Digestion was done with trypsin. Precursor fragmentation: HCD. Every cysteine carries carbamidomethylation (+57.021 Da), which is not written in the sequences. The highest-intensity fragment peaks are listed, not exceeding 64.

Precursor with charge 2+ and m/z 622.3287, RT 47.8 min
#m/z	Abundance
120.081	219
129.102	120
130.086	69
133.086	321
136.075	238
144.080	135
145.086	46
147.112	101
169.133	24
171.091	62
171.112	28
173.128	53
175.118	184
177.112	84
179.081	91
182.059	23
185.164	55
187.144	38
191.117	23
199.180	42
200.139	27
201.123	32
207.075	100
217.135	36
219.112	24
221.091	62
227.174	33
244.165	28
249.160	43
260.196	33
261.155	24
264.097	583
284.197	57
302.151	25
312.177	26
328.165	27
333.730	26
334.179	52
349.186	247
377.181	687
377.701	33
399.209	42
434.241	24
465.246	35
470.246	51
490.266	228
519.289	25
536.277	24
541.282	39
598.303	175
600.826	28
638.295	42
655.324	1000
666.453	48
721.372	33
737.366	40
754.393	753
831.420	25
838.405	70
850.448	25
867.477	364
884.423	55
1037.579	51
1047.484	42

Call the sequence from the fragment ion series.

Neutral mass 1242.643 Da (precursor m/z 622.3287, 2+).

y series, C-terminal end first, starting from the mass of water plus a proton (19.018):
y1 175.118: +156.100 = R
y2 312.177: +137.059 = H
y3 399.209: +87.032 = S
y4 470.246: +71.037 = A
y5 541.282: +71.036 = A
y6 598.303: +57.021 = G
y7 655.324: +57.021 = G
y8 754.393: +99.069 = V
y9 867.477: +113.084 = L/I
y11 1037.579: +170.102 = tentatively A + V, or G + L/I, order unknown
End of the y ladder to MH+: 206.07 = Y with the terminal +43.01

b series from the N-terminal end, starting value H+ (1.007):
b1 207.075: +206.068 = Y with the terminal +43.01
b2 264.097: +57.022 = G
b3 377.181: +113.084 = L/I
b4 490.266: +113.085 = L/I

Match = [Carbamyl]-YGLLVGGAASHR, mass (calc.) = 1242.647 Da. These steps cannot tell L from I.

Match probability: 0.99
Annotated peaks:
mz,ion
136.08,Imm-Y
171.11,GL internal
175.12,y_1
179.08,a_1
199.18,LL-CO internal
207.08,b_1
227.17,LL internal
264.10,b_2
284.20,GLL internal
312.18,y_2
328.17,y_7++
349.19,a_3
377.18,b_3
377.70,y_8++
399.21,y_3
434.24,y_9++
470.25,y_4
490.27,b_4
519.29,y_11++
541.28,y_5
598.30,y_6
638.30,y_7-NH3
655.32,y_7
737.37,y_8-NH3
754.39,y_8
850.45,y_9-NH3
867.48,y_9
1037.58,y_11